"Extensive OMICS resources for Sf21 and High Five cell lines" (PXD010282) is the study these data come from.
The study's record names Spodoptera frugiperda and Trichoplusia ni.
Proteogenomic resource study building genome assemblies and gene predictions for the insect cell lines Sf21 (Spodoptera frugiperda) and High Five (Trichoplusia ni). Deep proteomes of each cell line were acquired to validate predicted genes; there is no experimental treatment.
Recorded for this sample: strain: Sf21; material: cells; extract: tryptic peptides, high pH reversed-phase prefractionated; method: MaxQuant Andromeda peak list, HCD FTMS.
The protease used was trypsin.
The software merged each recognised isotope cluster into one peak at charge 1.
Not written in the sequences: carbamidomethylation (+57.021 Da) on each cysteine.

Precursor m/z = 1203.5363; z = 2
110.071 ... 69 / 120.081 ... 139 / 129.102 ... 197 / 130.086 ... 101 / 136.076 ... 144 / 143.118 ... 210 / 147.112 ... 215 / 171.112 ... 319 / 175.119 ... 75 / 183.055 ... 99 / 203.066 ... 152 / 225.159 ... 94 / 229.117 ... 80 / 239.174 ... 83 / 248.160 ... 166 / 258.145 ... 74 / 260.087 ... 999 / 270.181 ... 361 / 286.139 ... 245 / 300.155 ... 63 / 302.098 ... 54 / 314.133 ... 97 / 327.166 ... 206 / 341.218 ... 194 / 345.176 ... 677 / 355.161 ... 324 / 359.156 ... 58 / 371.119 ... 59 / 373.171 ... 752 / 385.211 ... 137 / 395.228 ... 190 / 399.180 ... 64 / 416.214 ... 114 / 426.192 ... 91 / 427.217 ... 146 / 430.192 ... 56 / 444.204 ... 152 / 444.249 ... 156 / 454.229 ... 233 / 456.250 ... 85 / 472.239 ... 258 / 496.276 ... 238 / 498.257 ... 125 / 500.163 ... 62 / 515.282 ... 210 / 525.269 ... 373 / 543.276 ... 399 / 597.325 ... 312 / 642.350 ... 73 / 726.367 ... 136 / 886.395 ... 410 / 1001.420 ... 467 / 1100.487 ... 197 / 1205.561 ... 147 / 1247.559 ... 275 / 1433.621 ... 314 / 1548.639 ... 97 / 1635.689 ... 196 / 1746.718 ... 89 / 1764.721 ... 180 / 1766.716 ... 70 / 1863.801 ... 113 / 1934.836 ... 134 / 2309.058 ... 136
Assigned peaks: 147.112 is y1 +K; 248.160 is y2 +T; 395.228 is y3 +F; 496.276 is y4 +T; 597.325 is y5 +T; 726.367 is y6 +E; 886.395 is y7 +C; 1001.420 is y8 +D; 1100.487 is y9 +V; 1247.559 is y10 +F; 1433.621 is y12 +GE; 1548.639 is y13 +D; 1635.689 is y14 +S; 1764.721 is y15 +E; 1863.801 is y16 +V; 1934.836 is y17 +A; 203.066 is b2 +SD; 260.087 is b3 +G; 373.171 is b4 +L; 472.239 is b5 +V; 543.276 is b6 +A; 642.350 is b7 +V; 129.102 is y1-18; 130.086 is y1-17; 1746.718 is y15-18; 355.161 is b4-18; 454.229 is b5-18; 525.269 is b6-18; 345.176 is a4; 515.282 is a6; 143.118 is GL-28 internal; 171.112 is GL internal; 229.117 is VE internal; 270.181 is GLV internal; 286.139 is DGL internal; 300.155 is AVE internal; 302.098 is DGE internal; 341.218 is GLVA internal; 120.081 is immonium F
Peptide call: SDGLVAVESDGEFVDCETTFTK, secure, 99%
Modifications: only the fixed ones | Chemical formula: C102H156N24O41S | Calculated monoisotopic mass: 2405.0581 Da | Mass error: -0.0 ppm | Bonds covered: 19 of 21 | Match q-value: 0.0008 | Protein's organism: Spodoptera frugiperda | Order not shown by the fragments: S1-D2, G11-E12